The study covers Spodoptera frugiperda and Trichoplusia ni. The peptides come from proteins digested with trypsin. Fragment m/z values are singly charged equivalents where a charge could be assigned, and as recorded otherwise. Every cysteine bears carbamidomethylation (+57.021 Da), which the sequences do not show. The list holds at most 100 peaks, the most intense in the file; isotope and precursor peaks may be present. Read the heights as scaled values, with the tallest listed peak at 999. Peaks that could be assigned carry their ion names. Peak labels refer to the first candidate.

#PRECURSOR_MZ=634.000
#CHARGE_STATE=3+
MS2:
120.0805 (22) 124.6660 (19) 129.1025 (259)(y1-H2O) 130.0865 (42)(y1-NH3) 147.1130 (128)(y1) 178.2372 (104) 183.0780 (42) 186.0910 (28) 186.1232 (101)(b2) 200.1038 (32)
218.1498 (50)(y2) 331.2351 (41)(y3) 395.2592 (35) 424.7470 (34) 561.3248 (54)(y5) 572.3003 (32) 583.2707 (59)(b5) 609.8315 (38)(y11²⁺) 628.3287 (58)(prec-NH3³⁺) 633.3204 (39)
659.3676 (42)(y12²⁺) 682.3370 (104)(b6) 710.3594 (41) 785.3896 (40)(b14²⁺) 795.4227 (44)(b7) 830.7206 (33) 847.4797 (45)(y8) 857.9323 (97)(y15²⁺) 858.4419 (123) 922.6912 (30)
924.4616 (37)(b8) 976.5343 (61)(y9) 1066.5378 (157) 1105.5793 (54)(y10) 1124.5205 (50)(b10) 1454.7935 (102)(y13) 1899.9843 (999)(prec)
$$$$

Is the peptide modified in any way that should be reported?
No modification to report.

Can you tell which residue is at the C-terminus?
Lysine, written K.

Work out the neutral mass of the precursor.
Using (m/z − 1.00728) × 3, the mass is 1898.978 Da.

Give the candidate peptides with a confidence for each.
GKMEHVIEEASKTEIAK, 0.99

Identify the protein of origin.
Mitochondrial import inner membrane translocase subunit TIM44 (SFRICE_008036, A0A2H1VKH2, Spodoptera frugiperda), residues 116 to 132 (shared; other genes: 1).